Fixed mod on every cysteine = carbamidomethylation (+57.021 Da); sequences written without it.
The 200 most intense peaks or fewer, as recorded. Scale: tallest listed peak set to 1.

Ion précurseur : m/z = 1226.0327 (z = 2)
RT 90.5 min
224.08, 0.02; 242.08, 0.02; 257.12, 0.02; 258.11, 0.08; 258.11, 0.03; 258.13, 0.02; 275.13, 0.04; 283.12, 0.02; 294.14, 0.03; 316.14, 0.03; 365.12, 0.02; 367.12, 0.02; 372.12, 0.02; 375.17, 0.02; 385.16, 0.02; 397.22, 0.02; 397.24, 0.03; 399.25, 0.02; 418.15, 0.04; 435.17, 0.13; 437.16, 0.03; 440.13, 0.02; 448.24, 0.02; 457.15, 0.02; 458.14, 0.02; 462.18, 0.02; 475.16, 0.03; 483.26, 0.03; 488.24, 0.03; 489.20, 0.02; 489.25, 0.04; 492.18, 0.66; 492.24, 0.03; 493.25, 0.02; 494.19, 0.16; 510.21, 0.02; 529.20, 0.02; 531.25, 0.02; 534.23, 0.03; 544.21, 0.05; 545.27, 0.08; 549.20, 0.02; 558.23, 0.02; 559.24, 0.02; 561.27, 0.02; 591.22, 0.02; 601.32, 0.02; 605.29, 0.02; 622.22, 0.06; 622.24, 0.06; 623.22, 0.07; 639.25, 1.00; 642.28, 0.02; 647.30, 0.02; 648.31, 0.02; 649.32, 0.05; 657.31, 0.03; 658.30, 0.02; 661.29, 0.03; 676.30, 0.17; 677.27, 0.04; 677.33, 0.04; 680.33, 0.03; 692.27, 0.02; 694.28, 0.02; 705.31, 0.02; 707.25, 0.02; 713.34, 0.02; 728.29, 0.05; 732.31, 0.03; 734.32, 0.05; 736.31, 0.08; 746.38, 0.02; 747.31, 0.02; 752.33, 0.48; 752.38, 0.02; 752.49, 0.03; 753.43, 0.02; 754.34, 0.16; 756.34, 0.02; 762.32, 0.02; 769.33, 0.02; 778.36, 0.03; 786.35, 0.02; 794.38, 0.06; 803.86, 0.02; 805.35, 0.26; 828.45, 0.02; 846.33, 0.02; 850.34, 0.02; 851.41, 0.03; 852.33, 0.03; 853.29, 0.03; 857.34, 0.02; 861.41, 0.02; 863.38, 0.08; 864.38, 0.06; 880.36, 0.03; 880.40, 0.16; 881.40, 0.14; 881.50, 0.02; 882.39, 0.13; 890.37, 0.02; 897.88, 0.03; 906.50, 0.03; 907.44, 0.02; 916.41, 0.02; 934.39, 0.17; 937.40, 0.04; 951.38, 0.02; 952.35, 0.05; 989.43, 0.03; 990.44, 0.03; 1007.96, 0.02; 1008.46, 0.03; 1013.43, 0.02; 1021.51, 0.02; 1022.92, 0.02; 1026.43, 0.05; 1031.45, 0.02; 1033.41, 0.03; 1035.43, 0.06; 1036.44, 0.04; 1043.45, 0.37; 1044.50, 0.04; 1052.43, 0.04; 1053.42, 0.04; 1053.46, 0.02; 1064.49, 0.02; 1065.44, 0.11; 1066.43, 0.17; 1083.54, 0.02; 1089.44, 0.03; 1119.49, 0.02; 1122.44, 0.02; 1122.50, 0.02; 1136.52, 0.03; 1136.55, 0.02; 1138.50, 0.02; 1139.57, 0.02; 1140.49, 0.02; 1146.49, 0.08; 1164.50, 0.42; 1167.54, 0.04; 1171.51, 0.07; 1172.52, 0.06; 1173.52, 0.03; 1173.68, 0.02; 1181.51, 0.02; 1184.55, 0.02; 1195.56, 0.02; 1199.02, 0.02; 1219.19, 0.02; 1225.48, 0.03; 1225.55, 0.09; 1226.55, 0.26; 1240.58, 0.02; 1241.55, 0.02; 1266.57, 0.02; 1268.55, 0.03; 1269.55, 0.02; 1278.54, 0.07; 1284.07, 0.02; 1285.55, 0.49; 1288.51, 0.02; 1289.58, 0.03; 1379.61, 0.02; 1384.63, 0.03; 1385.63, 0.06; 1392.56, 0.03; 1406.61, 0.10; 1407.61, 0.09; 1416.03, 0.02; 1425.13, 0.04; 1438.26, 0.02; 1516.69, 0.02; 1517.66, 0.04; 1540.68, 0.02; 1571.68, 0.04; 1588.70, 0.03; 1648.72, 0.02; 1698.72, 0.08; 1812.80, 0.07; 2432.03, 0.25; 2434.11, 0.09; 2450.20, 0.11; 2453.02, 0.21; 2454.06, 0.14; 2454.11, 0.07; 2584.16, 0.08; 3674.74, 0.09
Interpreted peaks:
| m/z | ion |
|---|---|
| 275.13 | y2 +QQ |
| 435.17 | y3 +C |
| 492.18 | y4 +G |
| 639.25 | y5 +F |
| 752.33 | y6 +L |
| 880.40 | y7 +Q |
| 1043.45 | y8 +Y |
| 1517.66 | y12 |
| 375.17 | b3 +ITC |
| 488.24 | b4 +L |
| 545.27 | b5 +G |
| 676.30 | b6 +M |
| 805.35 | b7 +E |
| 934.39 | b8 +E |
| 1571.68 | b13 |
| 1812.80 | b15 +QL |
| 257.12 | y2-H2O |
| 258.11 | y2-NH3 |
| 418.15 | y3-NH3 |
| 475.16 | y4-NH3 |
| 622.22 | y5-NH3 |
| 863.38 | y7-NH3 |
| 1026.43 | y8-NH3 |
| 658.30 | b6-H2O |
| 648.31 | a6 |
| 365.12 | FGC internal |
| 462.18 | CLGM internal |
| 864.38 | y7-NH3 iso1 |
| 881.40 | y7 iso1 |
| 882.39 | y7 iso2 |
Shortlist:
1. ITCLGMEEM(ox)VDIYQLFGCQQ (confidence 0.99)
Formula: C104H163N25O35S4
Monoisotopic mass: 2450.0626 Da
Error: -4.8 ppm
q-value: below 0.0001
Measured neutral mass: 2450.051 Da

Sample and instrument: The peptides result from digestion with trypsin. The instrument used was timsTOF Pro.